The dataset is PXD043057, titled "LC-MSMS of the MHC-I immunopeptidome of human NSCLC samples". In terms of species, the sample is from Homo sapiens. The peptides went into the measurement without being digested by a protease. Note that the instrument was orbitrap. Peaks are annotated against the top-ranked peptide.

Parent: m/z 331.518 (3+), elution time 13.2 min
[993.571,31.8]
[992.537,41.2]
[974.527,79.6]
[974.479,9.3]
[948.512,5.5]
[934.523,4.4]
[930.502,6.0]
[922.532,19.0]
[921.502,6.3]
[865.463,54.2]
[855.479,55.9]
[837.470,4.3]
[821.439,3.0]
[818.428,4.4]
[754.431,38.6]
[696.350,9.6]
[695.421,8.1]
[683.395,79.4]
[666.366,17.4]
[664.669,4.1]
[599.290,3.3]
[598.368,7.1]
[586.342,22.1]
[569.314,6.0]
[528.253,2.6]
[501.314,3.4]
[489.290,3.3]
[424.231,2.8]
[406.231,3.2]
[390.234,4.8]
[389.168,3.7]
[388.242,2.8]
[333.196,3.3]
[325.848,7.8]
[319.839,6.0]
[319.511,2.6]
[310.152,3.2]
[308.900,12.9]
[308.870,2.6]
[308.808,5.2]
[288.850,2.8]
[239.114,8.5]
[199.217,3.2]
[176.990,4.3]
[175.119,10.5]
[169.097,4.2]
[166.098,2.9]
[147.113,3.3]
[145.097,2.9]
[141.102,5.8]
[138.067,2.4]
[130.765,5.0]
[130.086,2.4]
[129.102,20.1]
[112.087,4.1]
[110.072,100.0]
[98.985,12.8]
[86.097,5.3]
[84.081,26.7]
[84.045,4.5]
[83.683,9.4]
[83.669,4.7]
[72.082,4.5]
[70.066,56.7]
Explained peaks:
175.119  y1
388.242  y3
489.290  y4
586.342  y5
683.395  y6
754.431  y7
855.479  y8
239.114  b2
310.152  b3
818.428  b8
569.314  y5-NH3
666.366  y6-NH3
333.196  y6-H2O^2
837.470  y8-H2O
992.537  precursor
141.102  AP-CO internal
169.097  AP internal
70.066  imm. P
110.072  imm. H
112.087  imm. R-NH3
Candidate: HTAPPTGRR (firm)
Modifications: none; Molecular formula: C41H69N17O12; Monoisotopic mass: 991.5312 Da; Bond coverage: 7 of 8; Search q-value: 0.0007; Protein match: Serine/threonine-protein kinase WNK2 (WNK2, Q9Y3S1); Order not shown by the fragments: G7-R8